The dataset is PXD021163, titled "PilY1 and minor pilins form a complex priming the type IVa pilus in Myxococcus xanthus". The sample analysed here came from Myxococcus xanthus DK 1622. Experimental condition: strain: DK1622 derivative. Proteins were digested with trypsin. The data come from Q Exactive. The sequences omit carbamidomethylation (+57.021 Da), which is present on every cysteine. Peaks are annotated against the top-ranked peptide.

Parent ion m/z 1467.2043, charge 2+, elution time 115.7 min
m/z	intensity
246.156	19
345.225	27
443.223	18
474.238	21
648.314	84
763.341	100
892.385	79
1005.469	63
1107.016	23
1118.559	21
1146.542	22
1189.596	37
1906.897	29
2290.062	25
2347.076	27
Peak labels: y2 246.16, y3 345.23, y6 648.31, y7 763.34, y8 892.39, y9 1005.47, y10 1118.56, y11 1189.60, y17 1906.90, y21 2290.06, y22 2347.08, b4 474.24, y4-NH3 443.22
Candidate sequences: {"IVCTLGPASQSQEMLEALLEN[+0.9840]GMDVAR": "90%"}
Modified residues: deamidation on N21; Elemental formula: C122H205N33O44S3; Monoisotopic mass: 2932.3980 Da; Explained intensity: 92%; Taxon: Myxococcus xanthus; Neutral mass: 2932.394 Da; Order not fixed by the main ion series: I1-T4, P7-Q10, S11-E16, G22-D24, A26-R27